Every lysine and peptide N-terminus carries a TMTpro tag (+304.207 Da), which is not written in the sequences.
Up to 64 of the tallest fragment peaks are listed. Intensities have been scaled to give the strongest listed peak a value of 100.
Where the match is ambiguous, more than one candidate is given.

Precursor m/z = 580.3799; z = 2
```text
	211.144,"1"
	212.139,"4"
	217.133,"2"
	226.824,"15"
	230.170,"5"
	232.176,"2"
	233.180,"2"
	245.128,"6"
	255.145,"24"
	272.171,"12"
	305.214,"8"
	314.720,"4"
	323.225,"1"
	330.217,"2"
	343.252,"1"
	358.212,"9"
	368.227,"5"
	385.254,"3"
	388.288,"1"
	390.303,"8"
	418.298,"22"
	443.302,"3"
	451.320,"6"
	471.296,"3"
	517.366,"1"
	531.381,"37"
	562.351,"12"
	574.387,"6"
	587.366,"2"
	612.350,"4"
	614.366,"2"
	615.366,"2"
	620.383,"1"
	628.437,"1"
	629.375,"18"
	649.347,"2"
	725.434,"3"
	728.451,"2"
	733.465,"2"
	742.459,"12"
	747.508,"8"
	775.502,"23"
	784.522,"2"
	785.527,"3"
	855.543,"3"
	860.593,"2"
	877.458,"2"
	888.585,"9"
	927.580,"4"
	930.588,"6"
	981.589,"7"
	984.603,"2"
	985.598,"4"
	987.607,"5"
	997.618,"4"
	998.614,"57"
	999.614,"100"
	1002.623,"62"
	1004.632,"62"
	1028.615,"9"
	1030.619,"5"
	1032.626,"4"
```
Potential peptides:
1. ILPFLPR (very likely)
PTMs: only the fixed ones | Chemical formula: C51[13C]7H95N11[15N]2O11 | Calculated monoisotopic mass: 1158.7450 Da | Precursor mass error: +0.3 ppm | Explained intensity: 33% | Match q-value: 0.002 | Protein: Flagellar protein FliL (fliL, Q6MPP4) | Protein positions: 65-71 | Organism: Bdellovibrio bacteriovorus | Precursor neutral mass: 1158.745 Da | Stretches of unproven order: P6-R7
Identified fragments:
y2-NH3 255.145
y2 272.171
whole tag 305.214
int. LPF 358.212
y3-NH3 368.227
y3 385.254
a1 390.303
b1 418.298
int. LPFL 471.296
b2 531.381
y5-NH3 612.350
b3 628.437
y5 629.375
y6-NH3 725.434
y6 742.459
a4 747.508
b4 775.502
a5 860.593
b5 888.585

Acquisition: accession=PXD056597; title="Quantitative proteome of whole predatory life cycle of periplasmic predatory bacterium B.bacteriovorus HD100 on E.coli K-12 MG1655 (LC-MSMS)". The sample originates from Bdellovibrio bacteriovorus HD100. The sample: strain: HD100 and K-12 MG1655; material: cell pellet; genotype: wild type; medium: Ca/HEPES buffer. Proteolysis was carried out with trypsin. The instrument used was Orbitrap Fusion Lumos.